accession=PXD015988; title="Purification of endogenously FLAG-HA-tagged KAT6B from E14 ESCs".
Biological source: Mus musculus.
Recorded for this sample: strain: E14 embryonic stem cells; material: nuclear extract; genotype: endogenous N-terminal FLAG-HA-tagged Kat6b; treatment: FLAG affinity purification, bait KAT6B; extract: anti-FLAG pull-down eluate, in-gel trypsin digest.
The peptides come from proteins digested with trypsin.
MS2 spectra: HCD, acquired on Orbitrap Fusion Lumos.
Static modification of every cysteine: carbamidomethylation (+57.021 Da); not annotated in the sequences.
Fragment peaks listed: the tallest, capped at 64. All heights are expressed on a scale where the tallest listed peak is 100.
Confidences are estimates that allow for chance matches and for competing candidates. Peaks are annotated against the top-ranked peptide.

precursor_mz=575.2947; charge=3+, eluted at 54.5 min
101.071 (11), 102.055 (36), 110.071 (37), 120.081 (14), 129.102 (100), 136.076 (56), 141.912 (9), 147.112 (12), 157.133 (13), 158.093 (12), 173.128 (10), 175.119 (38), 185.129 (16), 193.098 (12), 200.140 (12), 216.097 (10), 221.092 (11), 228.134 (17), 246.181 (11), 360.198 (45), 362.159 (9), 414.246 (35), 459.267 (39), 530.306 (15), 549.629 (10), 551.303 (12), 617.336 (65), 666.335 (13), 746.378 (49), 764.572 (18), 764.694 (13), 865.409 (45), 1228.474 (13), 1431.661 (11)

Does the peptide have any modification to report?
Modifications to report: none.

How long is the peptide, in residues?
A total of 16 residues.

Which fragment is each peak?
y1+ 175.119, y3+ 360.198, y4+ 459.267, y5+ 530.306, y6+ 617.336, y7+ 746.378, y12++ 666.335, b2+ 185.129, b8+ 865.409, y1-NH3+ 158.093, a2+ 157.133, int. QS 216.097, int. AVG 228.134, imm(Q) 101.071, imm(E) 102.055, imm(H) 110.071

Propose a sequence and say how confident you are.
ALHAQSQELESAVGQR (almost certain)

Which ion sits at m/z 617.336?
m/z 617.336 corresponds to y6+, i.e. the last 6 residues (SAVGQR), charge 1+.

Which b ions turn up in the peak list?
b2 and b8.

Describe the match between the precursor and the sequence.
Calculated m/z 575.2956 implies an error of -1.5 ppm.

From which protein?
HAUS augmin-like complex subunit 5 (Haus5, Q9D786), residues 357 to 372.